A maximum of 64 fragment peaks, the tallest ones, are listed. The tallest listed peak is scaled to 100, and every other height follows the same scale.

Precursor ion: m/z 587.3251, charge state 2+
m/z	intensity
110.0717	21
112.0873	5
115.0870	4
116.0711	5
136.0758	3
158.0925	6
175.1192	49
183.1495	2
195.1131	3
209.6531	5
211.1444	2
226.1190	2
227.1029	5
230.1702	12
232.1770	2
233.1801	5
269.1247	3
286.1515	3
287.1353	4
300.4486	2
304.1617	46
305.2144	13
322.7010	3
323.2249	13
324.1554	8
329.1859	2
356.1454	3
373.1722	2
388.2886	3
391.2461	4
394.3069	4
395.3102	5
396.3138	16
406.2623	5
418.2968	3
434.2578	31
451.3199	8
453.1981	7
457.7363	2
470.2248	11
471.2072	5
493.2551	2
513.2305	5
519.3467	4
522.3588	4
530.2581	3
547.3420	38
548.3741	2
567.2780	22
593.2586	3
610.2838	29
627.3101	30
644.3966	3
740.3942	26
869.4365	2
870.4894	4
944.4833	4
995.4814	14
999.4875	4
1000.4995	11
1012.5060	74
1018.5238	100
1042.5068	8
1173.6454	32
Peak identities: imm R-NH3 = 112.09, y1-NH3+ = 158.09, y1+ = 175.12, y2-H2O+ = 286.15, y2-NH3+ = 287.14, y2+ = 304.16, intact tag = 305.21, internal-PPE = 324.16, internal-PEE = 356.15, a1+ = 406.26, b1+ = 434.26, internal-PPEE = 453.20, y4-NH3+ = 513.23, a2+ = 519.35, y4+ = 530.26, b2+ = 547.34, y5-NH3+ = 610.28, y5+ = 627.31, b3+ = 644.40, y6+ = 740.39, b5+ = 870.49, precursor+ = 1173.65
First choice: (tmtpro)-ELPPEER 0.95
Modifications: a TMTpro tag on the N-terminus
Precursor mass error: -0.5 ppm
Precursor neutral mass: 1172.636 Da

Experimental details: In terms of species, the sample is from Homo sapiens. Proteins were subjected to digestion with trypsin. Data acquired on Q Exactive HF-X. Fragment peaks have been charge-reduced to 1+ wherever their charge could be determined.